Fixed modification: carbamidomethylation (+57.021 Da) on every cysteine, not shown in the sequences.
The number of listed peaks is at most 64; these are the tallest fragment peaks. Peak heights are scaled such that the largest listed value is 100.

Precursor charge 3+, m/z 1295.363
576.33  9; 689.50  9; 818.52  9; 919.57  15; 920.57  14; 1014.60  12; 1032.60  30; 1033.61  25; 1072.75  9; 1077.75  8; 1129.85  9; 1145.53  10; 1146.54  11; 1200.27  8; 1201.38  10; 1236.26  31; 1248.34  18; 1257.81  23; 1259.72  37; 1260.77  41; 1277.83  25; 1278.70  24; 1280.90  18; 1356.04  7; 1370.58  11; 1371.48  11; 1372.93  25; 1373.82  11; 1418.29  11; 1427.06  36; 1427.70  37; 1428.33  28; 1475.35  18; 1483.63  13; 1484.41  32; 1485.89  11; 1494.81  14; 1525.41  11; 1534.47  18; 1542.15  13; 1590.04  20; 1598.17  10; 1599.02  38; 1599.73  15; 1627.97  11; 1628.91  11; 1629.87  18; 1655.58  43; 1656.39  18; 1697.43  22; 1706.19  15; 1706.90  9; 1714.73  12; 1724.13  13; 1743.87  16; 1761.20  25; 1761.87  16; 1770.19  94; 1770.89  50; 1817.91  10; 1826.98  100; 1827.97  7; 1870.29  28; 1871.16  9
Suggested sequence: NLLVTMLIDQLCGRDPTLTDELLNILTELTQLSK
Conf.: 0.90
Modified residues: only the fixed ones
Chemical formula: C169H291N43O56S2
Monoisotopic mass: 3883.0686 Da
Share of listed intensity explained: 22%
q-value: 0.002
From protein: Acetyl-CoA carboxylase 1 (ACACA, Q13085)
Protein positions: 1038-1071
Observed mass: 3883.067 Da
Fragment ions:
1259.72	y11
1427.06	b25++
1032.60	y9
1033.61	y9 M+1
1372.93	y12
919.57	y8
1483.63	b26++
1628.91	b14 M+1
1627.97	b14
1485.89	y13
1373.82	y12 M+1
1370.58	b24++
1145.53	y10
576.33	y5
818.52	y7
689.50	y6
1200.27	b21++
1077.75	b19++
1356.04	y12-NH3

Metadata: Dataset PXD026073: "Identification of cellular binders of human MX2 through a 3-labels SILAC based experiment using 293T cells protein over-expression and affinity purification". The material is from Homo sapiens. Sample details: strain: 293T; material: cell lysate; extract: streptavidin affinity purification. Digested with trypsin. The mass spectrometer used for acquisition was LTQ Orbitrap Velos. Low-resolution MS/MS; allow 0.5 m/z on fragment masses.